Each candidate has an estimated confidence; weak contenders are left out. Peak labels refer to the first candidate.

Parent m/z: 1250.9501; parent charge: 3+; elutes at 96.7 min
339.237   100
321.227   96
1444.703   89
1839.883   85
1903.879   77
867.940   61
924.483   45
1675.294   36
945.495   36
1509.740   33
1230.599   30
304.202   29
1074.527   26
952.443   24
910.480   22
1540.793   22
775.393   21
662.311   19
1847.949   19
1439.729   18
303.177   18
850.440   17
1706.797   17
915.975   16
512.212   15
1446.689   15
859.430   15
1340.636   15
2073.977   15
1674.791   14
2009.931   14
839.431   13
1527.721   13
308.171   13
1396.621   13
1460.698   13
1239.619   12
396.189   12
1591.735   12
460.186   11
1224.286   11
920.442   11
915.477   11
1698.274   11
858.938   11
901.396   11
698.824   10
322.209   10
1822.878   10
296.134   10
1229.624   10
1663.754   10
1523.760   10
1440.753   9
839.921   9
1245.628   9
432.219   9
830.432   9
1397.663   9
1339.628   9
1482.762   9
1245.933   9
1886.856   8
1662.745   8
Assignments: 296.134 [int(THG)], 303.177 [y2], 308.171 [int(HGL)], 321.227 [b3-H2O], 322.209 [b3-NH3], 339.237 [b3], 432.219 [y3], 460.186 [int(PGSAM(ox))], 512.212 [int(PGQND)], 662.311 [y5], 775.393 [y6], 830.432 [b15-H2O 2+], 839.431 [b15 2+], 850.440 [b8], 858.938 [b16-H2O 2+], 859.430 [b16-NH3 2+], 867.940 [b16 2+], 915.477 [b17-H2O 2+], 915.975 [b17-NH3 2+], 920.442 [y17-CH4SO 2+], 924.483 [b17 2+], 945.495 [y8], 952.443 [y17 2+], 1444.703 [y12], 1523.760 [b14-NH3], 1540.793 [b14], 1591.735 [y13], 1698.274 [y31-NH3 2+], 1706.797 [y31 2+], 1839.883 [y17-CH4SO], 1847.949 [b17], 1886.856 [y17-NH3], 1903.879 [y17], 2073.977 [y19]
Top hit: KPIPGQNDLFETVTHGLPGSAM(ox)PSWEGILTEEQR
Est. probability: 0.90
Mods: oxidation on M22; Chemical formula: C165H256N44O54S; Precursor mass error: -2.0 ppm; Protein match: Putative Nitrite oxidoreductase, cytochrome c containing membrane subunit (NITMOv2_3640, A0A0K2GHE3); Protein positions: 112-145; Species: Nitrospira moscoviensis; Neutral mass: 3749.828 Da; Order not shown by the fragments: K1-I3, P4-D8, L9-T14, P18-A21, P23-E26, G27-I28, T30-E31, Q33-R34

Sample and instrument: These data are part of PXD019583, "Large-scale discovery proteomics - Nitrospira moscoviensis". The biological source of the sample is Nitrospira moscoviensis. Conditions of this sample: run type: fraction series; strain: M-1; genome: NZ_CP011801.1; material: cells; medium: NOB mineral salts medium with nitrite; setting: membrane bioreactor, steady state; extract: soluble protein fraction, high pH reversed-phase fractionated; fraction: high pH fraction 7. Proteins were digested with trypsin. Instrument = Q Exactive.